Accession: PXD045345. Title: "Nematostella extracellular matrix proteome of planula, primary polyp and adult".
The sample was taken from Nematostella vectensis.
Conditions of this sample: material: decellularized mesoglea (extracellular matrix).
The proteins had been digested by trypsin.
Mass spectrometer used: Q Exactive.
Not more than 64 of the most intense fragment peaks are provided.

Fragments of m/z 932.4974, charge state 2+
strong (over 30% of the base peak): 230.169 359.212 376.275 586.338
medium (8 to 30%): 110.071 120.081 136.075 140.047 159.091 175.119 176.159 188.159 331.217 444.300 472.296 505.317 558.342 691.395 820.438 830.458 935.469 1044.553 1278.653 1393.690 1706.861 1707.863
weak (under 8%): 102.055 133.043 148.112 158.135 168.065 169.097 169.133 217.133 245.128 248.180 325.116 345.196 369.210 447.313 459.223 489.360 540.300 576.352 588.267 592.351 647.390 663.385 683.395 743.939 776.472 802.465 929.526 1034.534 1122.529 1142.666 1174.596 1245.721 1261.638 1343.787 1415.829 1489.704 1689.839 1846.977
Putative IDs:
#1 (+229.16)-EINPFVDEWEK(+229.16) (0.99)
Chemical formula: C81[13C]8H132N16[15N]2O25
Calculated mass: 1862.9820 Da
Error: -0.9 ppm
Bonds covered: 10 of 10
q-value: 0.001
From protein: Acyl-CoA dehydrogenase 6 (NEMVEDRAFT_v1g247336, A7STN4)
Location: 65-75
Order not fixed by the main ion series: none
Assigned peaks: 102.055 E immonium, 120.081 F immonium, 159.091 W immonium, 217.133 int PF-CO, 230.169 whole tag, 245.128 int PF, 331.217 a1, 359.212 b1, 376.275 y1, 444.300 a2, 459.223 int PFVD, 472.296 b2, 505.317 y2, 558.342 a3, 586.338 b3, 588.267 int PFVDE, 683.395 b4, 691.395 y3, 802.465 a5, 820.438 y4, 830.458 b5, 929.526 b6, 935.469 y5, 1034.534 y6, 1044.553 b7, 1261.638 y8-NH3, 1278.653 y8